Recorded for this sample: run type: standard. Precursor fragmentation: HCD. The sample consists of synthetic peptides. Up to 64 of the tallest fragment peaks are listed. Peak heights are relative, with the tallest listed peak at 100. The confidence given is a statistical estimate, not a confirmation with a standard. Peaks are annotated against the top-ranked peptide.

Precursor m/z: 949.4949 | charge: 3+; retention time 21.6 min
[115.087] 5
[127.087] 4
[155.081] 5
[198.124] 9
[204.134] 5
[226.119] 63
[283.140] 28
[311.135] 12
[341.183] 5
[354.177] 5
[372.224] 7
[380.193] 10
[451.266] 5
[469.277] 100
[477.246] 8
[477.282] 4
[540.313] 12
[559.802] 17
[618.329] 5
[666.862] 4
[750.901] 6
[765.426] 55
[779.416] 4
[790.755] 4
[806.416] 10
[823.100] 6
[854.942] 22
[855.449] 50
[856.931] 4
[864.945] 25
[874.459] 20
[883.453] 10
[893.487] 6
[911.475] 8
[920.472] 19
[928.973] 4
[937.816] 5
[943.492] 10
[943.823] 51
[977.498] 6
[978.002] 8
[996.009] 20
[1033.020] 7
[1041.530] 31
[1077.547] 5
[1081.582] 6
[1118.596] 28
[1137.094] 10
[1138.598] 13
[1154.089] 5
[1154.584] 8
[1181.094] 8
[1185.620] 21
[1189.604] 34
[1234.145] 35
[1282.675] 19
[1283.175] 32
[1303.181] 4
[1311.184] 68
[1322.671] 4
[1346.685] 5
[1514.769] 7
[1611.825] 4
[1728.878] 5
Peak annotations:
m/z 127.087: internal GP-CO
m/z 155.081: internal GP
m/z 198.124: a2
m/z 204.134: y2
m/z 226.119: b2
m/z 283.140: b3
m/z 354.177: internal PQQ
m/z 372.224: y4
m/z 380.193: b4
m/z 469.277: y5
m/z 477.246: b5
m/z 477.282: internal PPPGK
m/z 540.313: y6
m/z 559.802: y11++
m/z 618.329: b13++
m/z 666.862: b14++
m/z 750.901: b16++
m/z 765.426: y8
m/z 779.416: b17++
m/z 806.416: y17++
m/z 854.942: y18++
m/z 855.449: y27+++
m/z 864.945: b19++
m/z 874.459: y28+++
m/z 883.453: y19++
m/z 893.487: y9
m/z 943.492: p-H2O+++
m/z 943.823: p-NH3+++
m/z 977.498: b21++
m/z 978.002: b21++ isotope
m/z 996.009: y21++
m/z 1033.020: b22-NH3++
m/z 1041.530: b22++
m/z 1081.582: b11
m/z 1118.596: y11
m/z 1137.094: y24++
m/z 1138.598: b12
m/z 1154.089: b24++
m/z 1154.584: b24++ isotope
m/z 1181.094: b25-NH3++
m/z 1185.620: y25++
m/z 1189.604: b25++
m/z 1234.145: y26++
m/z 1282.675: y27++
m/z 1283.175: y27++ isotope
m/z 1311.184: y28++
m/z 1346.685: y14
m/z 1514.769: y16
m/z 1611.825: y17
m/z 1728.878: b19
Best candidate: PQGPPPPGKPQGPPPAGGNPQQPQAPPAGK
Assignment confidence: very strong
Modifications: none; Intensity explained: 91%; Bonds covered: 19 of 29; Observed mass: 2845.463 Da; Residues the ladder does not order: P1-Q2, P7-K9, P10-Q11, P15-A16, G18-N19, P20-Q21, P23-Q24, P27-A28, G29-K30